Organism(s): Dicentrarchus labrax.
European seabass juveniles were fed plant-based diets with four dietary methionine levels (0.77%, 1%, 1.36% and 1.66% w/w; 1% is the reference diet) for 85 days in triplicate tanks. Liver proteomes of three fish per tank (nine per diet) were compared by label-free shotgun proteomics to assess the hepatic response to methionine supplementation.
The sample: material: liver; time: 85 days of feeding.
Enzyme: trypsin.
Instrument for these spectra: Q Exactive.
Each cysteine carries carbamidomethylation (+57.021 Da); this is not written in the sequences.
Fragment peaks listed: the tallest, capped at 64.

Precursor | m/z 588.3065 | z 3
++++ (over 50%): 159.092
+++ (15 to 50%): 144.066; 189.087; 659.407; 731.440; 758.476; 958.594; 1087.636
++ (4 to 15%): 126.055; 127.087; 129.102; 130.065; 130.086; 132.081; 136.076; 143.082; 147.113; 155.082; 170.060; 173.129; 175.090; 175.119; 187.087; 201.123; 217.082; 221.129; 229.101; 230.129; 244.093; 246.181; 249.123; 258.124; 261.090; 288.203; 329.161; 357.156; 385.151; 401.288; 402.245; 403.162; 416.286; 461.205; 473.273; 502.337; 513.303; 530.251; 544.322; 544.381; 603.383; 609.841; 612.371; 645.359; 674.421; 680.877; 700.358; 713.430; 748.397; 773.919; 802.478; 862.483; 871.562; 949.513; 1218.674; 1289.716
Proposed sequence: DTWAAMESLVDKGLVK - 99%
Error: +0.3 ppm | Matched intensity: 59% | Backbone bonds with an ion: 13 of 15
Fragment assignments: y1-H2O 129.102, y1-NH3 130.086, internal AA 143.082, y1 147.113, immonium W 159.092, internal SL-CO 173.129, a2 189.087, internal SL 201.123, b2 217.082, internal WA-CO 230.129, y2 246.181, internal WA 258.124, internal ME 261.090, internal WAA 329.161, b3-H2O 385.151, b3 403.162, y4 416.286, internal MESL 461.205, y10^2 544.322, y5 544.381, y11^2 609.841, y12^2 645.359, y6 659.407, y13^2 680.877, y7 758.476, y14^2 773.919, y8 871.562, y9 958.594, y10 1087.636, y11 1218.674, y12 1289.716